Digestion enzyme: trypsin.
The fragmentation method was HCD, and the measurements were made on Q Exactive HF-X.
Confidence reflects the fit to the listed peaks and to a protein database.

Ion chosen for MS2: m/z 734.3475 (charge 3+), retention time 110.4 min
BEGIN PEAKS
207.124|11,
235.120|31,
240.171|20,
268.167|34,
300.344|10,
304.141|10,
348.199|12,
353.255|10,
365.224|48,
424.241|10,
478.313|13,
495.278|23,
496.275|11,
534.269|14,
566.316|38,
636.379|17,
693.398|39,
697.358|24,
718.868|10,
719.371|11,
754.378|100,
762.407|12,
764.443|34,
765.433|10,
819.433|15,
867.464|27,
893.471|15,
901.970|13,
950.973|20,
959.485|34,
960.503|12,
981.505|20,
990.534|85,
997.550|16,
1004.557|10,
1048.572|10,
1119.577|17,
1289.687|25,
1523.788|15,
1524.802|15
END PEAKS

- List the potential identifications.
  GQDFLR[+6.0201]AS[+79.9663]QMNLGMAAWGR[+6.0201] - 0.99

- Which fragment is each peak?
  424.241 = y3 +WGR[+6.0201]; 495.278 = y4 +A; 566.316 = y5 +A; 697.358 = y6 +M; 754.378 = y7 +G; 867.464 = y8 +L; 981.505 = y9 +N; 901.970 = y16-H3PO4^2+; 959.485 = y17-H3PO4^2+

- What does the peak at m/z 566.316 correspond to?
  Assignment for m/z 566.316: y5, i.e. the last 5 residues (AAWGR), charge 1+.

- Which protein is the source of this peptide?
  Serine/threonine-protein kinase N3 (PKN3, Q6P5Z2), residues 438 to 456.